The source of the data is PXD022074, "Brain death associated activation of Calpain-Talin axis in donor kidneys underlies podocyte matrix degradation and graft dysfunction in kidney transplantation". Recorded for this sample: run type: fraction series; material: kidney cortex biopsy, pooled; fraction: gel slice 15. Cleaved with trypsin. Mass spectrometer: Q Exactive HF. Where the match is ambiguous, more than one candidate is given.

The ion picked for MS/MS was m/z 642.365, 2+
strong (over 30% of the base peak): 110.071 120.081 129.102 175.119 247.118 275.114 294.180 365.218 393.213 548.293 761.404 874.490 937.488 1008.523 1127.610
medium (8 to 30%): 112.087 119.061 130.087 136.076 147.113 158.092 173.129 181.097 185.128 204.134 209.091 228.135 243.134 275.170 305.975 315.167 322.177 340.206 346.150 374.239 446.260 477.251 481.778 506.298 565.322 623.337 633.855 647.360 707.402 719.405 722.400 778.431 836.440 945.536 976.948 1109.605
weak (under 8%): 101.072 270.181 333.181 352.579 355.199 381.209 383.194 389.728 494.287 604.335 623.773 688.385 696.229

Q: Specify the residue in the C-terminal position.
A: Arginine [R].

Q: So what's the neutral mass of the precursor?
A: 1282.715 Da, the result of (m/z minus 1.00728) times 2.

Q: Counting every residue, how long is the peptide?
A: 11 residues in total.

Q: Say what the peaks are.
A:
175.119,y1 +R
494.287,y3 +YR
565.322,y4 +A
778.431,y6 +NV
446.260,y7++ +L
481.778,y8++ +A
209.091,b2 +[-17.0265]-QP
322.177,b3 +L
393.213,b4 +A
506.298,b5 +L
719.405,b7 +NV
1109.605,b10 +AYR
158.092,y1-NH3
477.251,y3-NH3
548.293,y4-NH3
647.360,y5-NH3
761.404,y6-NH3
381.209,y6-NH3++
874.490,y7-NH3
945.536,y8-NH3
181.097,a2
294.180,a3
365.218,a4
633.855,precursor-NH3++
185.128,internal LA
228.135,internal LN
101.072,immonium Q
112.087,immonium R-NH3
136.076,immonium Y

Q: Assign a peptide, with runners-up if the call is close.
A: [-17.0265]-QPLALNVAYRR
Estimated confidence: 99%

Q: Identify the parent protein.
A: Interleukin enhancer-binding factor 2 (ILF2, Q12905), residues 260 to 270.

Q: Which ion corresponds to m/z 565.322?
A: Ion: y4. m/z: 565.322. Corresponds to the last 4 residues (AYRR), charge 1+.

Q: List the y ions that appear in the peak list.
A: y1, y3, y4, y6, y7 and y8.

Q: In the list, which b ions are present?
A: b2, b3, b4, b5, b7 and b10.